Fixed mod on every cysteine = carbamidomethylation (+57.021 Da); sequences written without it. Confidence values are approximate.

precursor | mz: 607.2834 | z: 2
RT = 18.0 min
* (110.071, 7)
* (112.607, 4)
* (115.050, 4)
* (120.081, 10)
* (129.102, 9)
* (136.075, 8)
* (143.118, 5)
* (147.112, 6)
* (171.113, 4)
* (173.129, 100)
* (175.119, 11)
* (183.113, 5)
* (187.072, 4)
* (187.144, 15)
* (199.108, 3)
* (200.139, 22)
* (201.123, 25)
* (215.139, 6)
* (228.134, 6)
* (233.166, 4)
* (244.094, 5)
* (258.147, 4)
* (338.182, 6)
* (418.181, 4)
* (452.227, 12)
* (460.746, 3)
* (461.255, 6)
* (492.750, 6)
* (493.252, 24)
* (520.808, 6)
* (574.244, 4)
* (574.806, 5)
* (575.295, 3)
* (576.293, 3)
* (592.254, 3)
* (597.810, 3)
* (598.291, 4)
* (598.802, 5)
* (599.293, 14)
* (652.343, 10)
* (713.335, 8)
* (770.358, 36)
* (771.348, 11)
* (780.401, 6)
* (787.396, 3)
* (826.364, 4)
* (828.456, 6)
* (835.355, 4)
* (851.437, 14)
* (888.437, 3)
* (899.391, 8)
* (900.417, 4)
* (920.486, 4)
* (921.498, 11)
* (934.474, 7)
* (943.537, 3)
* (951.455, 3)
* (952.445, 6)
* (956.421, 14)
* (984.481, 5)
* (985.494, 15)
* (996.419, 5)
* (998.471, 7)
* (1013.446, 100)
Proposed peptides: {"SLGGEGNFNYR": 0.99}
Mods: none; Formula: C52H76N16O18; Calculated monoisotopic mass: 1212.5523 Da; Precursor mass error: -0.1 ppm; Explained intensity: 58%; Bonds covered: 9 of 10; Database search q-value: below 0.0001; Precursor neutral mass: 1212.552 Da; Order not shown by the fragments: S1-L2
Annotated peaks: 175.119 (y1 +R); 338.182 (y2 +Y); 452.227 (y3 +N); 599.293 (y4 +F); 713.335 (y5 +N); 770.358 (y6 +G); 899.391 (y7 +E); 956.421 (y8 +G); 1013.446 (y9 +G); 201.123 (b2 +SL); 258.147 (b3 +G); 996.419 (y9-NH3); 183.113 (b2-H2O); 173.129 (a2); 115.050 (int. GG); 143.118 (int. LG-CO); 171.113 (int. LG); 187.072 (int. GE); 228.134 (int. LGG); 244.094 (int. GGE); 120.081 (immonium F); 136.075 (immonium Y)

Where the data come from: The sample was taken from Scophthalmus maximus. The sample: material: liver lipid droplets; time: 48 hours post-injection; treatment: PBS injection (control). The digest was prepared with trypsin. Instrument: Q Exactive HF (fragmentation by HCD).